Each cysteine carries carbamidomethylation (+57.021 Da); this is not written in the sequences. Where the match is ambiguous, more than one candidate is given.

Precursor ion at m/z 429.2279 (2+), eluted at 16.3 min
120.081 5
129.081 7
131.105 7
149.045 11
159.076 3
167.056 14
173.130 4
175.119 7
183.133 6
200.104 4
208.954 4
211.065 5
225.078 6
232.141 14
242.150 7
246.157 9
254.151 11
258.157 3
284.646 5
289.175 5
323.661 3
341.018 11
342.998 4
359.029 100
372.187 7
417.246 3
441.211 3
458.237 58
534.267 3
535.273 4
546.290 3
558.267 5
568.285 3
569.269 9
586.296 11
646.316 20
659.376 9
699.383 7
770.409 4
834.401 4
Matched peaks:
mz,ion
159.076,b(2)
175.119,y(1)
232.141,y(2)
254.151,b(3)-H2O
284.646,y(5)-H2O 2+
441.211,y(4)-NH3
458.237,y(4)
568.285,y(5)-H2O
569.269,y(5)-NH3
586.296,y(5)
699.383,y(6)
Putative peptide: ASLQPEGR (secure)
PTMs: none
Chemical formula: C35H60N12O13
Theoretical neutral mass: 856.4403 Da
Precursor mass error: +1.1 ppm
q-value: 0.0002
Source protein: Ribosomal RNA small subunit methyltransferase E (BruAb2_0470, Q578P2)
Location: 50-57
Organism: Brucella abortus
Precursor neutral mass: 856.441 Da
Order not shown by the fragments: A1-S2, P5-E6

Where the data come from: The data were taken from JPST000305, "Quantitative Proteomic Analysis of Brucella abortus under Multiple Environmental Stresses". The analysed material came from Brucella abortus. The peptides result from digestion with trypsin. The instrument was Q Exactive.